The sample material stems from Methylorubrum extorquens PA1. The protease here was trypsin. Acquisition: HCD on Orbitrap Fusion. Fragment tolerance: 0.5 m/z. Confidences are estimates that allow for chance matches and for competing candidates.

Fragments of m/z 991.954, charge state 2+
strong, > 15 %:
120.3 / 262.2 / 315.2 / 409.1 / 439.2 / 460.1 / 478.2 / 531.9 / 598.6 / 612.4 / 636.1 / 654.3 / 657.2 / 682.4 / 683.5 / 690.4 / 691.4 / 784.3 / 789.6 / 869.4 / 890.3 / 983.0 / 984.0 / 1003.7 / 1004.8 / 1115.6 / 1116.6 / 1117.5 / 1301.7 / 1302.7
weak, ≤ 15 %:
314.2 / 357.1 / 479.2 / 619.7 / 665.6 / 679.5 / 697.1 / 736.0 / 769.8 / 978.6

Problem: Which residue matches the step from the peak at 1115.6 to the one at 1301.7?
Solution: Difference 186.1, in line with tryptophan (W) (residue mass 186.1).

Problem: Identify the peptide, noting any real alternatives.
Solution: C(cam)TFC(cam)LWPQTVGGHTYR (high)

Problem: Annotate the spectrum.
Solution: 439.2 is y(3), 690.4 is y(6), 789.6 is y(7), 890.3 is y(8), 1115.6 is y(10), 1301.7 is y(11), 262.2 is b(2), 409.1 is b(3), 682.4 is b(5), 654.3 is a(5), 983.0 is parent-H2O^2, 120.3 is imm. F, 691.4 is y(6) M+1

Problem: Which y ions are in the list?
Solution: y3, y6, y7, y8, y10 and y11.

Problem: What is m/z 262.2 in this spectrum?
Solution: The peak at m/z 262.2 is b(2): the first 2 residues (CT), charge 1+.

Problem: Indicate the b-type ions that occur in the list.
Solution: b2, b3 and b5.

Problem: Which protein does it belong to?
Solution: Hopanoid biosynthesis associated radical SAM protein HpnJ (hpnJ, A0A1S1P5S0), residues 210 to 225.